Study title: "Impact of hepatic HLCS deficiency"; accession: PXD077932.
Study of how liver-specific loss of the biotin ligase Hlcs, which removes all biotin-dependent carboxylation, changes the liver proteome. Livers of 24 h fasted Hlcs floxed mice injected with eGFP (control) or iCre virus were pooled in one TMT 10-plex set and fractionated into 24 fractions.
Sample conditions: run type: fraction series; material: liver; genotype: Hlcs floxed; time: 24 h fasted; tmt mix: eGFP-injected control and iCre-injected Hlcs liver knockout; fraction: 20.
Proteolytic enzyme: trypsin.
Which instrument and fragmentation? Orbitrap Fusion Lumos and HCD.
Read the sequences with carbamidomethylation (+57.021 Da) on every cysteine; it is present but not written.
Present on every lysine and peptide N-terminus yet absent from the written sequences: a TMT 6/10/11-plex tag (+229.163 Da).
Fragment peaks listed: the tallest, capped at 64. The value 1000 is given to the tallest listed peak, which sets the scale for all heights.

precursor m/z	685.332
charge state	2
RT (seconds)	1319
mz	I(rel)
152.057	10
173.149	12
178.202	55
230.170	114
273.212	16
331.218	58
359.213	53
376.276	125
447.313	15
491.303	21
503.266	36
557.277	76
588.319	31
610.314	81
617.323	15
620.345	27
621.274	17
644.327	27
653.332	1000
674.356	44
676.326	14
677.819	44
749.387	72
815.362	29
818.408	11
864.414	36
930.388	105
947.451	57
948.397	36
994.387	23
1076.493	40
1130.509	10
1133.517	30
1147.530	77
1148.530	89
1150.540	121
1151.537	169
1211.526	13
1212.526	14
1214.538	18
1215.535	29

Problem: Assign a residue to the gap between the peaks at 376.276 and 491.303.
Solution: Taking the difference yields 115.027, in agreement with aspartate (D), residue mass 115.027.

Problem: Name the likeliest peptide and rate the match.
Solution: EM[+15.9949]DEEDK
Confidence: firm, 99%

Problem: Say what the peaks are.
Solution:
- y1, 376.276
- y2, 491.303
- y3, 620.345
- y4, 749.387
- y5, 864.414
- b1, 359.213
- b3, 621.274
- b6, 994.387
- y6-64, 947.451
- b3-64, 557.277
- b5-64, 815.362
- b6-64, 930.388
- a1, 331.218
- prec-64^2, 653.332
- prec-18^2, 676.326
- whole tag, 230.170